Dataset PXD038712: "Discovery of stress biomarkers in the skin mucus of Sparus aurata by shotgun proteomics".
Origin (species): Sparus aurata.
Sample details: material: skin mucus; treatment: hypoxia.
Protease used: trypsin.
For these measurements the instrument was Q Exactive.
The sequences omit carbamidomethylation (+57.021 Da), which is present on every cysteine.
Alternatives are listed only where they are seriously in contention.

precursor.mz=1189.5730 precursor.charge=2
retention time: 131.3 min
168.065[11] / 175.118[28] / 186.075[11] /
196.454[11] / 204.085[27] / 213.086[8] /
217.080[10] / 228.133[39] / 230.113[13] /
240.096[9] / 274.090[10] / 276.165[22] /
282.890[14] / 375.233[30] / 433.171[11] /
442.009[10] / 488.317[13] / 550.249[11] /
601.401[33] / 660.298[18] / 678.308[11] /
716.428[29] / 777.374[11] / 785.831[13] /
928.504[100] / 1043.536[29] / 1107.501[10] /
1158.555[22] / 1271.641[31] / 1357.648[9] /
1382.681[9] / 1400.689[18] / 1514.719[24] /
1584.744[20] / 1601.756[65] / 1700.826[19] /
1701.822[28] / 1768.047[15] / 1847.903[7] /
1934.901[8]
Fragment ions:
ion	m/z
y1	175.12
y2	276.17
y3	375.23
y4	488.32
y5	601.40
y6	716.43
y8	928.50
y9	1043.54
y10	1158.56
y11	1271.64
y12	1400.69
y13	1514.72
y14	1601.76
y15	1700.83
y16	1847.90
b2	228.13
b6	678.31
b7	777.37
b10	1107.50
y12-H2O	1382.68
y14-NH3	1584.74
b6-H2O	660.30
internal DP	213.09
internal TD	217.08
internal QT	230.11
y15 13C	1701.82
Putative IDs:
1. VQTDSFVSNELDDPDDLIVTR, 99%
Formula: C101H160N26O40
Theoretical neutral mass: 2377.1285 Da
Mass error: +1.2 ppm
Share of listed intensity explained: 79%
Backbone bonds with an ion: 16 of 20
Organism: Sparus aurata
Order not shown by the fragments: V1-Q2, T3-S5, P14-D15